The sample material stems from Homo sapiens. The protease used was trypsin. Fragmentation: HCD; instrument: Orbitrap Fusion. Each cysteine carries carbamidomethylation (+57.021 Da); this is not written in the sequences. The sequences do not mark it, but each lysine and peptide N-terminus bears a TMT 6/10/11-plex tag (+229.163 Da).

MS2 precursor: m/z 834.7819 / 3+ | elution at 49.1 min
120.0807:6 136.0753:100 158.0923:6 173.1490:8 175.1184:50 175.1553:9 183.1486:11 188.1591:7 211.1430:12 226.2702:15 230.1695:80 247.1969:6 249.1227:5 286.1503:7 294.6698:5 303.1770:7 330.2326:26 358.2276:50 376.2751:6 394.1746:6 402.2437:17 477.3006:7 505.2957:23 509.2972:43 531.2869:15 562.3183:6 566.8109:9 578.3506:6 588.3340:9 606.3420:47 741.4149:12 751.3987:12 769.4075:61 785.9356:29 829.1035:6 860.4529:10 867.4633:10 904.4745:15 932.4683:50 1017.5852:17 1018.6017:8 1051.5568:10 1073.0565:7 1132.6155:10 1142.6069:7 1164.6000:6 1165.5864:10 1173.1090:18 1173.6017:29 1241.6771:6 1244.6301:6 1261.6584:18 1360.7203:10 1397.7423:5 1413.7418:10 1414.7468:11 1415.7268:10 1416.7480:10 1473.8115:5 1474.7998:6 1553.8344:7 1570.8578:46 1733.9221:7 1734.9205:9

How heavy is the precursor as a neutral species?
2501.324 Da, where the mass equals 3 times (m/z − 1.00728).

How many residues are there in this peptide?
Peptide length = 16 residues.

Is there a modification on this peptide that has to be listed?
Nope.

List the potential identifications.
QFTYYPLVEDKEEVQR [very strong, 99%]

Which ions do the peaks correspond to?
  120.0807 imm(F)
  136.0753 imm(Y)
  158.0923 y1-17
  175.1184 y1
  183.1486 PL-28 internal
  211.1430 PL internal
  230.1695 tag ion
  249.1227 FT internal
  286.1503 y2-17
  303.1770 y2
  330.2326 a1
  358.2276 b1
  402.2437 y3
  477.3006 a2
  505.2957 b2
  509.2972 y6^2+
  531.2869 y4
  566.8109 y7^2+
  578.3506 a3
  588.3340 b3-18
  606.3420 b3
  741.4149 a4
  751.3987 b4-18
  769.4075 b4
  785.9356 y11^2+
  829.1035 parent-17^3+
  867.4633 y12^2+
  904.4745 a5
  932.4683 b5
  1017.5852 y6
  1073.0565 y15^2+
  1132.6155 y7
  1142.6069 b7
  1164.6000 b15^2+
  1241.6771 b8
  1244.6301 y8-17
  1261.6584 y8
  1360.7203 y9
  1473.8115 y10
  1553.8344 y11-17
  1570.8578 y11
  1733.9221 y12
  1734.9205 y12 13C